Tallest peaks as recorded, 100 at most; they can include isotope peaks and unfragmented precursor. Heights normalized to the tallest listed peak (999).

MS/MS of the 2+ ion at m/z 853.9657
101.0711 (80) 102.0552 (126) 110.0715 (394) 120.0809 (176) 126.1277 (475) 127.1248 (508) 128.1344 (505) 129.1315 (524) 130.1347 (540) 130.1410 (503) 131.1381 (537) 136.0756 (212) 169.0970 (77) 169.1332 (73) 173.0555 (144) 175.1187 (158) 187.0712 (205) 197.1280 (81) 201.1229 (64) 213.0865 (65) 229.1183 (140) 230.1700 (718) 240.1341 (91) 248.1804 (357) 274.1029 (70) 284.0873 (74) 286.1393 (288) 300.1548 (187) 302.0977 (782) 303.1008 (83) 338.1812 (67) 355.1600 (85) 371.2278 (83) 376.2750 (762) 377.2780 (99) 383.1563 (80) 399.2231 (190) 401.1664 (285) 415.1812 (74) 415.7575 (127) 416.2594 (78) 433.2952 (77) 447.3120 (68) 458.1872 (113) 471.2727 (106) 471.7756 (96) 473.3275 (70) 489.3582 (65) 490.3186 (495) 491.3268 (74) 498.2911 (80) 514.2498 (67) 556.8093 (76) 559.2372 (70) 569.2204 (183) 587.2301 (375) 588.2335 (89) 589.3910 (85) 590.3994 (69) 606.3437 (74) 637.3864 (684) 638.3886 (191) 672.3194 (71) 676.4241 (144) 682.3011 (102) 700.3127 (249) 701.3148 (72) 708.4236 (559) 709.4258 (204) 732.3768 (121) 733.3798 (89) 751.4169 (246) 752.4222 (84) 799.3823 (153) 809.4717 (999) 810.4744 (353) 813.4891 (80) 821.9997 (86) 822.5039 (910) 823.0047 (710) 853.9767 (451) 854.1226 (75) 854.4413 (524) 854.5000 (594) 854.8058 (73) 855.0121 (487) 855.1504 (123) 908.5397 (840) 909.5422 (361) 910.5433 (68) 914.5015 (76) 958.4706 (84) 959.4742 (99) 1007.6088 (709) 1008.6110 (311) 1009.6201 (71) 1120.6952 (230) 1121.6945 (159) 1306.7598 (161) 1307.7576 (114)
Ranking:
1. DGEVGEIVVTAFNK[+229.1629] [99%]
Mods: a TMT 6/10/11-plex tag on K14
Theoretical neutral mass: 1705.9090 Da
Precursor error: +4.6 ppm
Share of listed intensity explained: 67%
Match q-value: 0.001
Source protein: Phenylacetate--CoA ligase (DQK91_10110, A0A6P1ZHX6)
Residues: 279-292
Organism: Oceanidesulfovibrio marinus
Neutral mass: 1705.917 Da
Stretches of unproven order: D1-G2
Fragment matches: y5 (809.4717), y6 (908.5397), b3 (302.0977), y1 (376.2750), intact tag (230.1700), y7 (1007.6088), y3 (637.3864), y4 (708.4236), reporter (130.1347), reporter (131.1381), reporter (129.1315), reporter (127.1248), reporter (128.1344), reporter (130.1410), y2 (490.3186), reporter (126.1277), b6 (587.2301), y6 M+1 (909.5422), y5 M+1 (810.4744), y7 M+1 (1008.6110), internal-GEV (286.1393), b4 (401.1664), b7 (700.3127), y8 (1120.6952), internal-GE (187.0712), y4 M+1 (709.4258), y3 M+1 (638.3886), internal-VGEI (399.2231), internal-GEI (300.1548), b6-H2O (569.2204), immonium F (120.0809), y10 (1306.7598), y8 M+1 (1121.6945), b8 (799.3823), b2 (173.0555), internal-EV (229.1183), immonium E (102.0552), y10 M+1 (1307.7576), b5 (458.1872), b7-H2O (682.3011), y1 M+1 (377.2780), b6 M+1 (588.2335), b3 M+1 (303.1008), internal-VVTA (371.2278), b4-H2O (383.1563), y2 M+1 (491.3268), b3-H2O (284.0873), internal-EVGE (415.1812), b7 M+1 (701.3148), y7 M+2 (1009.6201), a7 (672.3194), a6 (559.2372), a3 (274.1029), y6 M+2 (910.5433), internal-VT (201.1229)

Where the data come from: The sample material stems from Oceanidesulfovibrio marinus. Digestion of the proteins employed trypsin. Mass spectrometer: Q Exactive Plus. Fragmentation method: HCD.